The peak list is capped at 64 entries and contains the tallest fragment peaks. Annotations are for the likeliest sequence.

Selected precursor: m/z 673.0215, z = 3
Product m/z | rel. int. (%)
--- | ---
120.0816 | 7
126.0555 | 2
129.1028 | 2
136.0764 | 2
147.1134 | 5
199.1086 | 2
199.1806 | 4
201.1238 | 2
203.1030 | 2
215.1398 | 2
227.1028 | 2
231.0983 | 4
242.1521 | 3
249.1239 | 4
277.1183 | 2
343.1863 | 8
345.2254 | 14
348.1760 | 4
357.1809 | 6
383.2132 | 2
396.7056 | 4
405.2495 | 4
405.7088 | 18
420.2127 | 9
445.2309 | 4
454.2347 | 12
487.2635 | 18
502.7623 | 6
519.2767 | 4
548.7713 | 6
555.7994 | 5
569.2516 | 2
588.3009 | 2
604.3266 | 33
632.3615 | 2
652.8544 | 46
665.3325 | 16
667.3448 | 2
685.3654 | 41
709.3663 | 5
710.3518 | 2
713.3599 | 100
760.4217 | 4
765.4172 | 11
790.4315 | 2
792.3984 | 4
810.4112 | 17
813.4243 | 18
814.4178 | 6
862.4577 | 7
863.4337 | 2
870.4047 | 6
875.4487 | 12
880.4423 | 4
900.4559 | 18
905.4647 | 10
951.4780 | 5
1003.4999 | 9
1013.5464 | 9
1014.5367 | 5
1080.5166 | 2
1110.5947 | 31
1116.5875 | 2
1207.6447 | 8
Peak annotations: 129.1028 is a1, 199.1086 is PE-CO internal, 201.1238 is LS internal, 203.1030 is TT internal, 227.1028 is PE internal, 343.1863 is y6 2+, 345.2254 is y3, 405.2495 is PPPL internal, 555.7994 is y11 2+, 604.3266 is y12 2+, 652.8544 is y13 2+, 667.3448 is p-NH3 3+, 685.3654 is y6, 792.3984 is b8-H2O, 813.4243 is y8, 900.4559 is y9, 1013.5464 is y10, 1110.5947 is y11, 1207.6447 is y12
Peptide: [Carbamyl]-LTTGAPEPPPLSGAPQDGIR
Conf.: near certain, 99%
Competing matches: -
Modifications: carbamylation on the N-terminus; Precursor error: +7.5 ppm; Intensity explained: 41%; Cleavages seen: 8 of 19; From protein: Glycoprotein integral membrane protein 1 (GINM1, Q9NU53); Location: 25-44; Taxon: Homo sapiens; Neutral mass: 2016.043 Da; Order not shown by the fragments: L1-E7, G13-A14, P15-D17, G18-R20

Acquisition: The sample was taken from Homo sapiens. Fragmentation was done with HCD.